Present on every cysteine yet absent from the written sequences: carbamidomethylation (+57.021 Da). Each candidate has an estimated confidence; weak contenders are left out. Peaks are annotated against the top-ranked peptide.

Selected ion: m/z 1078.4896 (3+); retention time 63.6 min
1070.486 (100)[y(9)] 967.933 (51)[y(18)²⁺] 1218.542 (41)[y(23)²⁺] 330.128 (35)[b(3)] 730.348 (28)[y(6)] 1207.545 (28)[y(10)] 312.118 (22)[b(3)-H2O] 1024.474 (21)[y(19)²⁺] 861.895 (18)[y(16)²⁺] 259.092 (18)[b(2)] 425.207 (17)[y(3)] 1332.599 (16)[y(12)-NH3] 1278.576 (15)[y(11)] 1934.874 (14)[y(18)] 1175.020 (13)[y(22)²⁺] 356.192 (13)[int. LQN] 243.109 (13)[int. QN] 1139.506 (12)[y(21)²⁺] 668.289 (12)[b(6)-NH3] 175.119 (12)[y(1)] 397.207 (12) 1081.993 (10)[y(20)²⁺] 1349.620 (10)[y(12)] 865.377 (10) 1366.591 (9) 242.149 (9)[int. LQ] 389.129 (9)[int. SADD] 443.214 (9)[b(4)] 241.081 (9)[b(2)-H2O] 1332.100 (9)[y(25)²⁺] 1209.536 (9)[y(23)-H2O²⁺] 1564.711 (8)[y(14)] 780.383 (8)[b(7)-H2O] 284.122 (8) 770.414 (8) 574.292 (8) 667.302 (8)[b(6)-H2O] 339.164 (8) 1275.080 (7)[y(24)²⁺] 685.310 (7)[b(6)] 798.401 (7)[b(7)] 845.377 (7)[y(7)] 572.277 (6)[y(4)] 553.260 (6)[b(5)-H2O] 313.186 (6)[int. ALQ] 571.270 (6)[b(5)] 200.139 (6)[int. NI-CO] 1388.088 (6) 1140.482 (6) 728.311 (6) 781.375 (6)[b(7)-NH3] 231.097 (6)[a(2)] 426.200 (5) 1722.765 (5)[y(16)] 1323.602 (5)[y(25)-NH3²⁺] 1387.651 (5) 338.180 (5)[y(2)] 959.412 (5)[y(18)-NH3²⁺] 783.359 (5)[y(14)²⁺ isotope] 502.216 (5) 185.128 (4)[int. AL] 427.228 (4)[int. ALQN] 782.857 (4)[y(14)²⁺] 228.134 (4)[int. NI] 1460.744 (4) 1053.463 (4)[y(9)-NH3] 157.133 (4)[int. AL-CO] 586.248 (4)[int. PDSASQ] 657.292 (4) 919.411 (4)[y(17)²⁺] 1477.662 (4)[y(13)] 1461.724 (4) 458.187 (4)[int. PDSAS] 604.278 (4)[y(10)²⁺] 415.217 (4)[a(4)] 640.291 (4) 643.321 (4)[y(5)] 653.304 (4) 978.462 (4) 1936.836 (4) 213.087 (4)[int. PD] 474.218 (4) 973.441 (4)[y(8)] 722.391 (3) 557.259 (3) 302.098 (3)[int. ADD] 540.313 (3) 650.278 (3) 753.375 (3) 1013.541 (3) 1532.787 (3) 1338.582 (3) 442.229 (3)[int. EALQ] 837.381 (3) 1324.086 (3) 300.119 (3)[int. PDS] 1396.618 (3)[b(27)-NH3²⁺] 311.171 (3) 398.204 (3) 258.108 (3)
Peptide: EEALQNISADDLPDSASQAAHPQDSAFSYR
Confidence: confident
Mods: none
Calculated monoisotopic mass: 3232.4545 Da
Precursor error: -2.3 ppm
Intensity explained: 82%
Bonds covered: 27 of 29
Protein match: GTPase-activating protein and VPS9 domain-containing protein 1 (Gapvd1, Q6PAR5)
Protein positions: 1069-1098
Measured neutral mass: 3232.447 Da
Residues whose order the peaks leave open: S15-A16

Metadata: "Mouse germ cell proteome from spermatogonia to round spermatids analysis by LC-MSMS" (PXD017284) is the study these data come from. Derived from Mus musculus. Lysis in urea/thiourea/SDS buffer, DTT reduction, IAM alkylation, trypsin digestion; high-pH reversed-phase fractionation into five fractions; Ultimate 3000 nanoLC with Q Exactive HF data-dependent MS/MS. Experimental condition: material: male germ cells; time: round spermatids; fraction: fraction 1. Enzyme used for proteolysis: trypsin. The instrument was Q Exactive HF, and the fragmentation method was HCD.